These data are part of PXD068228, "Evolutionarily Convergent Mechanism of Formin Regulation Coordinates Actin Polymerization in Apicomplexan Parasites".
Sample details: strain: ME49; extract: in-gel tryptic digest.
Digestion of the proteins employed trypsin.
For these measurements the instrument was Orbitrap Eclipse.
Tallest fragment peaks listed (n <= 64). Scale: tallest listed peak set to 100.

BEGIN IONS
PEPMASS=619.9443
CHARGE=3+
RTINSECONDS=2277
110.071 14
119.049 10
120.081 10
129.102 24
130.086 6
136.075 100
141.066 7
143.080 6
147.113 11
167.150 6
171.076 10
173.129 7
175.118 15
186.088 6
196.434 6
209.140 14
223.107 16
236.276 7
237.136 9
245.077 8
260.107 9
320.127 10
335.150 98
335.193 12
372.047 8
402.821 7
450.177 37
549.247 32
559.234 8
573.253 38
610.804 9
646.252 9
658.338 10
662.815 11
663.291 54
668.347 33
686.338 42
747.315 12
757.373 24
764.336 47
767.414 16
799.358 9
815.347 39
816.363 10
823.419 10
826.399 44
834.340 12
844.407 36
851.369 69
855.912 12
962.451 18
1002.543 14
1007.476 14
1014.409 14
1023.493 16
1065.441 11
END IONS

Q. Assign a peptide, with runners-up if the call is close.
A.
  KAEDEIASYSTNVDC(cam)R (strong, 90%)

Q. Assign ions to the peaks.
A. 136.075: Imm-Y; 175.118: y1; 245.077: int. ED; 335.150: y2; 450.177: y3; 549.247: y4; 573.253: b5; 658.338: a6; 663.291: y5; 686.338: b6; 747.315: y6-NH3; 757.373: b7; 764.336: y6; 826.399: b8-H2O; 834.340: y7-NH3; 844.407: b8; 851.369: y7; 1007.476: b9

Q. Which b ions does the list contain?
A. b5, b6, b7, b8 and b9.

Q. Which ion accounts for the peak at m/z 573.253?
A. What appears at m/z 573.253 is b5, namely the first 5 residues (KAEDE), charge 1+.

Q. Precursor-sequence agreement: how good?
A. Calculated m/z 619.9476 implies an error of -5.4 ppm.

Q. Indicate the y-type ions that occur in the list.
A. y1, y2, y3, y4, y5, y6 and y7.